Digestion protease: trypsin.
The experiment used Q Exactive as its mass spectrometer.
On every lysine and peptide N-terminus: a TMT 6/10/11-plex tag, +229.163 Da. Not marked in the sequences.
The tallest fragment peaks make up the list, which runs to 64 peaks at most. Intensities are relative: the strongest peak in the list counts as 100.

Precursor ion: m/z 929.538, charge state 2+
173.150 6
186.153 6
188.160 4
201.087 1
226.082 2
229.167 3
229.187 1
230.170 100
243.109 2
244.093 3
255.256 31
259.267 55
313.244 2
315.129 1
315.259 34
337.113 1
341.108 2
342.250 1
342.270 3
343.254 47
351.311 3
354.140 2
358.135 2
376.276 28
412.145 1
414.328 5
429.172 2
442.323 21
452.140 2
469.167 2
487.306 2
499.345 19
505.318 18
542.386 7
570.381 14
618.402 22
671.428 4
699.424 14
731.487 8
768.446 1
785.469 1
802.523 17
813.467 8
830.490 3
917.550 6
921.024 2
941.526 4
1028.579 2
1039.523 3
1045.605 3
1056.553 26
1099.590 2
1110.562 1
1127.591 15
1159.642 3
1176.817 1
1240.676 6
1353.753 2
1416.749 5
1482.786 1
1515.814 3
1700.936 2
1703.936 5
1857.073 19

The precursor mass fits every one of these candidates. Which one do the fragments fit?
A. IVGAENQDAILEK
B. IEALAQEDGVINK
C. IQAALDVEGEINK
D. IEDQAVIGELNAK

Answer: A
Series b and y, matched ions: 22 for A, 5 for B, 4 for C and 5 for D.

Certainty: very strong
Assigned peaks: 376.276 -> y1, 505.318 -> y2, 618.402 -> y3, 731.487 -> y4, 802.523 -> y5, 917.550 -> y6, 1045.605 -> y7, 1159.642 -> y8, 1416.749 -> y11, 1515.814 -> y12, 343.254 -> b1, 442.323 -> b2, 499.345 -> b3, 570.381 -> b4, 699.424 -> b5, 813.467 -> b6, 941.526 -> b7, 1056.553 -> b8, 1127.591 -> b9, 1240.676 -> b10, 1353.753 -> b11, 1482.786 -> b12, 487.306 -> y2-H2O, 1028.579 -> y7-NH3, 1039.523 -> b8-NH3, 1110.562 -> b9-NH3, 315.259 -> a1, 414.328 -> a2, 542.386 -> a4, 671.428 -> a5, 785.469 -> a6, 1099.590 -> a9, 921.024 -> prec-NH3(2+), 201.087 -> internal AE, 226.082 -> internal EN-H2O, 243.109 -> internal NQ, 244.093 -> internal EN, 315.129 -> internal AEN, 358.135 -> internal NQD, 429.172 -> internal NQDA, 230.170 -> tag ion